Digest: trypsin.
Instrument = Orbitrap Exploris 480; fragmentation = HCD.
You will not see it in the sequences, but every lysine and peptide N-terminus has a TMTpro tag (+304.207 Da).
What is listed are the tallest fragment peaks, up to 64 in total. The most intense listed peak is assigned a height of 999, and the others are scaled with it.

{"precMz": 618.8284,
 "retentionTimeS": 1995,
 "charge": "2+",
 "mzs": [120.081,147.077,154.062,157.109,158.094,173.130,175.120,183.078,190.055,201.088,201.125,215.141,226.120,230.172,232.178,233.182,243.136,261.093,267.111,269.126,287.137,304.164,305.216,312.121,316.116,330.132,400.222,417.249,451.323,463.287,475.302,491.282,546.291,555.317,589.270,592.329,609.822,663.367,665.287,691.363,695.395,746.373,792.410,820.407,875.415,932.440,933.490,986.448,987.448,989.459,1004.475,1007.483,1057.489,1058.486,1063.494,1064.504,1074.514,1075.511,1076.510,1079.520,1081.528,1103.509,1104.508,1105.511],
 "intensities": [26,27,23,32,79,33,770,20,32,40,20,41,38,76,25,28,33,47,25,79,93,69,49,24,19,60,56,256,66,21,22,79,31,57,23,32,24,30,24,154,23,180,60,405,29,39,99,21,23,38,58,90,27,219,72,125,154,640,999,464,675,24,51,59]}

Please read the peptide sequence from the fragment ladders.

The precursor appears at m/z 618.8284 with charge 2+; its neutral mass is 1235.642 Da.

Start at 19.018 (water plus a proton) and follow the y series from the C-terminus:
y1 175.120: +156.102 = R
y2 304.164: +129.044 = E
y3 417.249: +113.085 = L/I
y4 546.291: +129.042 = E
y6 746.373: +200.082 = a gap that may be A + E (this step gives no order)
y7 875.415: +129.042 = E
Whole peptide (MH+) minus the last y ion: 361.23 = G with the terminal +304.21

b series from the N-terminal end, starting value H+ (1.007):
b(n) 491.282: +490.275 = a gap that may be W, or A + D, or E + G, after taking off the terminal +304.21 (this step gives no order)
b(n) 691.363: +200.081 = a gap that may be A + E, or C + P (this step gives no order)
b(n) 820.407: +129.044 = E
b(n) 933.490: +113.083 = L/I
The gap from the last b ion to the whole peptide (MH+, less water) is 285.15, which corresponds to a gap that may be E + R, or V + W (this step gives no order)

Together the steps give GE[gap 200.081]ELER, with each open stretch written as its mass. L is written for L/I.

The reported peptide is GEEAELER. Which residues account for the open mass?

200.081 Da is EA, whose residues add up to 200.080.
The whole peptide comes to 1235.632 Da, against 1235.642 measured.

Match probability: 0.99
What each peak is: 175.120 y_1, 820.407 b_5, 417.249 y_3, 746.373 y_6, 691.363 b_4, 933.490 b_6, 287.137 y_2-NH3, 491.282 b_2, 158.094 y_1-NH3, 304.164 y_2, 792.410 a_5, 330.132 internal-EEA, 400.222 y_3-NH3, 305.216 whole tag, 157.109 y_1-H2O, 592.329 a_3, 546.291 y_4, 663.367 a_4, 875.415 y_7, 312.121 internal-EEA-H2O, 609.822 parent-H2O++, 463.287 a_2